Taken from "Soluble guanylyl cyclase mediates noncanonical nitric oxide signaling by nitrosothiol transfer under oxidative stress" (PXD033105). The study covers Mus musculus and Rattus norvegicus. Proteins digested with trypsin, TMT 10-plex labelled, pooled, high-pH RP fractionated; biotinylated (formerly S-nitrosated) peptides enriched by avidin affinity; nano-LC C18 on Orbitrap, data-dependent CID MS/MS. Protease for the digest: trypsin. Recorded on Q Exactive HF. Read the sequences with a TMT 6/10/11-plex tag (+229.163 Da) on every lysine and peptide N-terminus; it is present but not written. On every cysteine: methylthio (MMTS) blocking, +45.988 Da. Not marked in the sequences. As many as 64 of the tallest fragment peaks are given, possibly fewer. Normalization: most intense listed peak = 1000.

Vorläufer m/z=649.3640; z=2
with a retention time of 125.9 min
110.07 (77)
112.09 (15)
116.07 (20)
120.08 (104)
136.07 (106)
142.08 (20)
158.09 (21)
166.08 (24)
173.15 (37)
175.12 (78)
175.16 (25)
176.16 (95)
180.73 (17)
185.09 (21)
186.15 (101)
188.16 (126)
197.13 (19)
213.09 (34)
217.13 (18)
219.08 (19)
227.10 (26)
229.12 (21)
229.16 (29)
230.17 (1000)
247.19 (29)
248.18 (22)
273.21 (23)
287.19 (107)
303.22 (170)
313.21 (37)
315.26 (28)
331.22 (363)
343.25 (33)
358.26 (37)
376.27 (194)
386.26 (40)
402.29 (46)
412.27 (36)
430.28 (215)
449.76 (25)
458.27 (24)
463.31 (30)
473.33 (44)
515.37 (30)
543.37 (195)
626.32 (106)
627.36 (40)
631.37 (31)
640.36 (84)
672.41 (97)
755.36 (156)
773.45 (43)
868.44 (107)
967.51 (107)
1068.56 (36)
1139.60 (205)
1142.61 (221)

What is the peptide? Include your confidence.
TVIETCK (0.99)

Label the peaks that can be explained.
ion	m/z
intact tag	230.17
a1	303.22
b1	331.22
y1-H2O	358.26
y1	376.27
a2	402.29
b2-H2O	412.27
b2	430.28
a3	515.37
b3	543.37
y3	626.32
p-H2O++	640.36
b4	672.41
y4	755.36
b5	773.45
y5	868.44
y6	967.51

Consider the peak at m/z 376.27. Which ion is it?
m/z 376.27 is labelled y1, which refers to the last residue (K), charge 1+.